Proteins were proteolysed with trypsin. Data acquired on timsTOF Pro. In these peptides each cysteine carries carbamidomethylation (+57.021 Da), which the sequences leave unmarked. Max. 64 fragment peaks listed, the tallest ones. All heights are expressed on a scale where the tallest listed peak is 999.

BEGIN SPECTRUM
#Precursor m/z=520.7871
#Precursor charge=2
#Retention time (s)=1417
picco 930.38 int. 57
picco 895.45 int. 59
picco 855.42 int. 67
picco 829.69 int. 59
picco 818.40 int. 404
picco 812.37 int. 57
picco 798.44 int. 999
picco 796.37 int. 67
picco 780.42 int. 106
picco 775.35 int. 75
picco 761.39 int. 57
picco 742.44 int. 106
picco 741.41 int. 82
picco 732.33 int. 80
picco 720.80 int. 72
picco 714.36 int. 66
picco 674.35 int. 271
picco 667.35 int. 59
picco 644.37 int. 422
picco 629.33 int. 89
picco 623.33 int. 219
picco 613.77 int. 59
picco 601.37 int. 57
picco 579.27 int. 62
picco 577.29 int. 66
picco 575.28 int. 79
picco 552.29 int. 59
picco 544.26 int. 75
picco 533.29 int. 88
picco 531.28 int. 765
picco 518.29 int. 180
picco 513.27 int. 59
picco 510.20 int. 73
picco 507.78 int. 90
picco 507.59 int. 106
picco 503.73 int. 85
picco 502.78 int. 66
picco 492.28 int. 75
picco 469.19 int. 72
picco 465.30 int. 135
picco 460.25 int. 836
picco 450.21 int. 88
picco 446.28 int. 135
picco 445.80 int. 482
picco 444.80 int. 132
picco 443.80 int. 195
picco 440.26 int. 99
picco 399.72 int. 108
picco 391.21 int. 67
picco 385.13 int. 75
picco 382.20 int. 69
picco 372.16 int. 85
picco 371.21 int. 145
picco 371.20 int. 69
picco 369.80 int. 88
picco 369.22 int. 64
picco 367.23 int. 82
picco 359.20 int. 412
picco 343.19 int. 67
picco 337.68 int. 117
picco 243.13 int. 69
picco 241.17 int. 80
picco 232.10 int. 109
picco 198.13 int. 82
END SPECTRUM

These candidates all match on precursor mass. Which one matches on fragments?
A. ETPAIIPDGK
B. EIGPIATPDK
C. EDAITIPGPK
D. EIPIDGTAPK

B fits best. Tally of matched b and y ions: 0 for A, 8 for B, 0 for C and 2 for D.

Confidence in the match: firm
Ions assigned: 359.20 = y3 | 371.21 = y7^2+ | 391.21 = y8-NH3^2+ | 399.72 = y8^2+ | 460.25 = y4 | 492.28 = b5-H2O | 513.27 = y5-H2O | 531.28 = y5 | 644.37 = y6 | 741.41 = y7 | 780.42 = y8-H2O | 798.44 = y8